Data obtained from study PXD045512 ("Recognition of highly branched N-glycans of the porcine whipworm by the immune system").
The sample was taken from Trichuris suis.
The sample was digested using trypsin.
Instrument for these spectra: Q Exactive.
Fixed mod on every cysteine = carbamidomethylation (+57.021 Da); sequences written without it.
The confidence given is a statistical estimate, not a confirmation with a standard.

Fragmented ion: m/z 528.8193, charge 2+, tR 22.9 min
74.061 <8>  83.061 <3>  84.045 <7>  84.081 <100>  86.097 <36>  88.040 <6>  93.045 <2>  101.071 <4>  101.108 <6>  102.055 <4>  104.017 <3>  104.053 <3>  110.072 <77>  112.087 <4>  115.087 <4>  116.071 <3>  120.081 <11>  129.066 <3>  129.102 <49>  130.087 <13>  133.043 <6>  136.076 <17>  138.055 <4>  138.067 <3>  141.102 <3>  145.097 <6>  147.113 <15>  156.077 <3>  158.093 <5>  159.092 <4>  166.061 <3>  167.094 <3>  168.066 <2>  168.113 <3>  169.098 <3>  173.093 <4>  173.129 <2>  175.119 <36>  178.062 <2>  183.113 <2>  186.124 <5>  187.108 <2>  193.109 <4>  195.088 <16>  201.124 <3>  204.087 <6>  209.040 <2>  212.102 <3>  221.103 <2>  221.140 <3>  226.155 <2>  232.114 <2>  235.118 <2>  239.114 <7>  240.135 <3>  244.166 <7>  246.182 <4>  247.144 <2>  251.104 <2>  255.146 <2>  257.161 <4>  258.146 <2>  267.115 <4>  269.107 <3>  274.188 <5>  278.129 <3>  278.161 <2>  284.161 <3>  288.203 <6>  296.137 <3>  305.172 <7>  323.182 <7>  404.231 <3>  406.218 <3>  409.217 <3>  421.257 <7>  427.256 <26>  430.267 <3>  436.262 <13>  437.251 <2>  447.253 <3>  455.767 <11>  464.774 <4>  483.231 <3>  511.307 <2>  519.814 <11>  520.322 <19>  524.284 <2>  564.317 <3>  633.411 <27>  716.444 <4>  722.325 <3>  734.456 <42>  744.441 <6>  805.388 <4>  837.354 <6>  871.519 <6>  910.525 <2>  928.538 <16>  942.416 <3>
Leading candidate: KGHTLVFVR
Match confidence: high, 99%
Theoretical neutral mass: 1055.6240 Da; Mass error: +0.0 ppm; Explained intensity: 65%; Backbone bonds with an ion: 8 of 8; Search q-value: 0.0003; Order not shown by the fragments: none
Peaks accounted for:
  74.061 immonium T
  84.081 immonium K-NH3
  86.097 immonium L/I
  101.108 a1
  110.072 immonium H
  112.087 immonium R-NH3
  120.081 immonium F
  158.093 y1-NH3
  167.094 internal GH-CO
  168.113 b2-H2O
  169.098 b2-NH3
  175.119 y1
  186.124 b2
  195.088 internal GH
  221.103 internal HT-H2O
  239.114 internal HT
  247.144 internal VF
  257.161 y2-NH3
  274.188 y2
  296.137 internal GHT
  305.172 b3-H2O
  323.182 b3
  404.231 y3-NH3
  406.218 b4-H2O
  409.217 internal GHTL
  421.257 y3
  427.256 y7-H2O^2
  436.262 y7^2
  455.767 y8-H2O^2
  464.774 y8^2
  519.814 precursor-H2O^2
  520.322 y4
  633.411 y5
  716.444 y6-H2O
  734.456 y6
  871.519 y7
  910.525 y8-H2O
  928.538 y8